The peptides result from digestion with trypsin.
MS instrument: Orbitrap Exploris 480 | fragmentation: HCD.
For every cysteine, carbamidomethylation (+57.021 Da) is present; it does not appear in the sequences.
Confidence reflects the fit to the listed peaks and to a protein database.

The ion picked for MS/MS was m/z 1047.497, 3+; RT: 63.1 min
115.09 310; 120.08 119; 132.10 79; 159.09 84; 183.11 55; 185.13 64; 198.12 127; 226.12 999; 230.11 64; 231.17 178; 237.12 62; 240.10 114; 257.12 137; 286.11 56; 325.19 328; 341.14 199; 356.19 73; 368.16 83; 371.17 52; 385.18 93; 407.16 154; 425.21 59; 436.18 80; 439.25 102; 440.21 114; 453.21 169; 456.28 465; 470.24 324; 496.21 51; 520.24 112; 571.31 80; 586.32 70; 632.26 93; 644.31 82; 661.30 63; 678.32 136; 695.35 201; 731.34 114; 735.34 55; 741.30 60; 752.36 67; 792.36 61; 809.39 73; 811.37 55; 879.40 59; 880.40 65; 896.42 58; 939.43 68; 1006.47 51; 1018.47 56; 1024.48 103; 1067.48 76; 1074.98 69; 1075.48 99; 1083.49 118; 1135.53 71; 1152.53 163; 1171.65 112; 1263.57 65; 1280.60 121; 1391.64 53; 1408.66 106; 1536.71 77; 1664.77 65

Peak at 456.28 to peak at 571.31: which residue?
The distance between the peaks is 115.03, which fits the residue mass of aspartate (D), 115.03.

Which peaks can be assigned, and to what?
226.12: internal PQ, 456.28: y4, 325.19: internal PQV, 470.24: b5, 695.35: b7, 341.14: internal DPQ, 231.17: y2, 453.21: b5-NH3, 1152.53: b12, 407.16: internal SGFD, 257.12: internal QQ, 678.32: b7-NH3, 198.12: internal PQ-CO, 1280.60: b13, 120.08: immonium F, 440.21: internal DPQV, 1408.66: b14, 1024.48: b11, 439.25: y4-NH3, 385.18: internal QQQ, 571.31: y5, 132.10: y1, 1536.71: b15, 356.19: b4, 809.39: b9, 752.36: b8, 880.40: b10-NH3 isotope, 1263.57: b13-NH3, 1664.77: b16, 185.13: b2, 792.36: b9-NH3, 879.40: b10-NH3, 896.42: b10, 286.11: internal GNN, 735.34: b8-NH3, 1391.64: b14-NH3, 371.17: internal QQN, 1006.47: b11-H2O

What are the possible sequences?
LAGNNPQGGSQQQQQQQQNMLSGFDPQVL
How sure: near certain, 99%

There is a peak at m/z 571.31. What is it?
That's y5 at m/z 571.31, in other words the last 5 residues (DPQVL), charge 1+.

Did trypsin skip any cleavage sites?
Zero missed sites.

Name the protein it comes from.
Cruciferin CRU1 (CRU1, P33525, Brassica napus), residues 231 to 259; it is shared, with other genes numbering 6.

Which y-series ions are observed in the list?
y1, y2, y4 and y5.